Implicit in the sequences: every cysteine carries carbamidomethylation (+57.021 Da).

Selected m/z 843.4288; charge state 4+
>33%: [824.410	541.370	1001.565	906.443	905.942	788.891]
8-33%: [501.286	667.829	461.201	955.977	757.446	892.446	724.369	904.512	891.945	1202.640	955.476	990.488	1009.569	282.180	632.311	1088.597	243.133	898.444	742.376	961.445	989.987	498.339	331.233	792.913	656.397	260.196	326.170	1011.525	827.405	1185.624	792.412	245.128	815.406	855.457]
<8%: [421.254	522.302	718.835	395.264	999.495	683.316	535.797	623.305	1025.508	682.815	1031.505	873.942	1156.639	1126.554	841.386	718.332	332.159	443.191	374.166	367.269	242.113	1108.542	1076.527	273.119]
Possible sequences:
- LVAHTGM(ox)DALTHAIEAYVSTANSPFTDPLAIK: 0.99
Modified residues: oxidation on M7; Formula: C150H236N38O48S; Precursor mass error: -1.6 ppm; Explained intensity: 79%; Cleavages seen: 21 of 31; Protein match: Alcohol dehydrogenase, class IV (SAMN05660923_02423, A0A1H3C944); Observed mass: 3369.686 Da; Stretches of unproven order: L1-H4, G6-D8, A9-L10, S19-A21, P28-L29, I31-K32
Annotated peaks:
| m/z | ion |
|---|---|
| 243.133 | int(IE) |
| 245.128 | int(PF) |
| 260.196 | y2 |
| 273.119 | int(ANS) |
| 282.180 | int(PLA) |
| 326.170 | int(DPL) |
| 331.233 | y3 |
| 332.159 | int(SPF) |
| 374.166 | int(STAN) |
| 395.264 | int(PLAI) |
| 421.254 | b4 |
| 461.201 | int(PFTD) |
| 501.286 | y9(2+) |
| 522.302 | b5 |
| 535.797 | y10-H2O(2+) |
| 541.370 | y5 |
| 623.305 | b12-H2O(2+) |
| 632.311 | b12(2+) |
| 656.397 | y6 |
| 667.829 | b13(2+) |
| 724.369 | b14(2+) |
| 757.446 | y7 |
| 788.891 | b15(2+) |
| 815.406 | b16-H2O(2+) |
| 824.410 | b16(2+) |
| 841.386 | b8 |
| 904.512 | y8 |
| 905.942 | b17(2+) |
| 906.443 | b17(2+)+i |
| 955.476 | b18(2+) |
| 955.977 | b18(2+)+i |
| 989.987 | b19-H2O(2+) |
| 990.488 | b19-H2O(2+)+i |
| 1001.565 | y9 |
| 1025.508 | b10 |
| 1088.597 | y10 |
| 1108.542 | b11-H2O |
| 1126.554 | b11 |
| 1202.640 | y11 |

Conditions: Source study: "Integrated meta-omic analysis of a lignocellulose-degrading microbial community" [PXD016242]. Sample conditions: organism: SEM1b microbial consortium (Ruminiclostridium thermocellum, Coprothermobacter proteolyticus, Methanothermobacter thermautotrophicus and others); material: cells from culture; medium: spruce cellulose medium; time: 18 h. Digested with trypsin. Tandem mass spectra were obtained on Q Exactive by means of HCD fragmentation.